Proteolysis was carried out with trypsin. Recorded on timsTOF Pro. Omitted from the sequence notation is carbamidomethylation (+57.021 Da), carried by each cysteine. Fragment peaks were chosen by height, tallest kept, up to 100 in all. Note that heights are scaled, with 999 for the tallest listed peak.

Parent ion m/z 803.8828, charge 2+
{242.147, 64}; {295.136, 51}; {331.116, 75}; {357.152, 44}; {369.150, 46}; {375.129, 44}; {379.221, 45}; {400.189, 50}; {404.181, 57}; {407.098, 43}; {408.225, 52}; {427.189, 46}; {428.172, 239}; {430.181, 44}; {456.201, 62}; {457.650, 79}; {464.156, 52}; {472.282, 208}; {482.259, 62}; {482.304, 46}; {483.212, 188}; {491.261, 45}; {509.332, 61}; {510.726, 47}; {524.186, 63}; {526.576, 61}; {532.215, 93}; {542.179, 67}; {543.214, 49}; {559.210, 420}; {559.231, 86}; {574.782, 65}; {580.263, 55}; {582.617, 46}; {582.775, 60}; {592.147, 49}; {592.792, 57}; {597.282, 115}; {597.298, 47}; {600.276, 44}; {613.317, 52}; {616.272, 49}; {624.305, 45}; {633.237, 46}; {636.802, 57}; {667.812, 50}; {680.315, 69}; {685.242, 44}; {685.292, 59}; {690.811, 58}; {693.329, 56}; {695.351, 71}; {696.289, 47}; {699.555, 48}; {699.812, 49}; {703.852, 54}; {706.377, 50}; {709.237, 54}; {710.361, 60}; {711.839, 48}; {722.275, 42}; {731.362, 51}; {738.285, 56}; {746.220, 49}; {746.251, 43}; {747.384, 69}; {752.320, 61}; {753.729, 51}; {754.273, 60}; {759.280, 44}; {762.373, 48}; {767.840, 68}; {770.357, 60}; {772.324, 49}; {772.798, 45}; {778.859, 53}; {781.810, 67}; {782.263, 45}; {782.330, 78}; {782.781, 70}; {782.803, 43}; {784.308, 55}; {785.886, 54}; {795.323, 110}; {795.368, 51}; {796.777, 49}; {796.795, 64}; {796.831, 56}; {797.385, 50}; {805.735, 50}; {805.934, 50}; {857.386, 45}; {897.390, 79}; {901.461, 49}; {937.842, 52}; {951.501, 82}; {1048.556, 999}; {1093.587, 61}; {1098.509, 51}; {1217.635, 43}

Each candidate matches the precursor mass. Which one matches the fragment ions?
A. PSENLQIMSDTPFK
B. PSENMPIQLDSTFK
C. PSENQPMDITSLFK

The peptide is PSENMPIQLDSTFK (B). Matched fragment ions of the b and y series: 2 for A, 8 for B and 2 for C.

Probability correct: 99%
Fragment annotation:
375.129	int. ENM
428.172	b4
482.259	y4
542.179	b5-NH3
559.210	b5
597.282	y5
693.329	y6-NH3
710.361	y6
711.839	y12++
752.320	b7-NH3
795.368	prec-NH3++
951.501	y8
1048.556	y9